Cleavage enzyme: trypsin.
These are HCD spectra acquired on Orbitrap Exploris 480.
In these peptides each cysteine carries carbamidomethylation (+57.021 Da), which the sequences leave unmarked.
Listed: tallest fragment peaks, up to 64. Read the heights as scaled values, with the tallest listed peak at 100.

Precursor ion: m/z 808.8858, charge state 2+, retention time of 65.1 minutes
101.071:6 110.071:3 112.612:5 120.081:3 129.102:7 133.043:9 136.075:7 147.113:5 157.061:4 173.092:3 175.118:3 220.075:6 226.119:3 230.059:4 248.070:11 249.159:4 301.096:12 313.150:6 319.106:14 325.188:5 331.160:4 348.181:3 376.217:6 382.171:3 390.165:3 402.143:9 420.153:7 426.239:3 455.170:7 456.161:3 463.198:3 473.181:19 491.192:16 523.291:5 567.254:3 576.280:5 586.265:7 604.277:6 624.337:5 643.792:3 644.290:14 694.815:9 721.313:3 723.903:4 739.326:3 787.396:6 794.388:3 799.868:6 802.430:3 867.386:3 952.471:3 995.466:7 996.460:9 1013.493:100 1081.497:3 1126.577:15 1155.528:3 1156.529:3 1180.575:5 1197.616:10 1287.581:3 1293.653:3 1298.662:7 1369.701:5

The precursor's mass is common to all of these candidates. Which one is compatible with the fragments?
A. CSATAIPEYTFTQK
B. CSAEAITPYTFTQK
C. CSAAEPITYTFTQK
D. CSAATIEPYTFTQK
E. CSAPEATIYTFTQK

Which one? A, CSATAIPEYTFTQK. The b and y ion matches total 15 for A, 9 for B, 9 for C, 13 for D and 9 for E.

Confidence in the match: 0.99
Explained peaks:
ion	m/z
y8	1013.493
b5-H2O	473.181
b5	491.192
y9	1126.577
b3	319.106
b3-H2O	301.096
b2	248.070
y10	1197.616
b4-H2O	402.143
a1	133.043
y8-NH3	996.460
Y immonium	136.075
b6-H2O	586.265
y11	1298.662
y1-H2O	129.102
b4	420.153
y6	787.396
a2	220.075
Q immonium	101.071
y3	376.217
b6	604.277
y1	147.113
y12	1369.701
y4	523.291
y5	624.337
y10-NH3	1180.575
a6	576.280
b2-H2O	230.059
int SATA	331.160
a5	463.198
F immonium	120.081
int PEY	390.165
int PEYTFT	739.326
int AT	173.092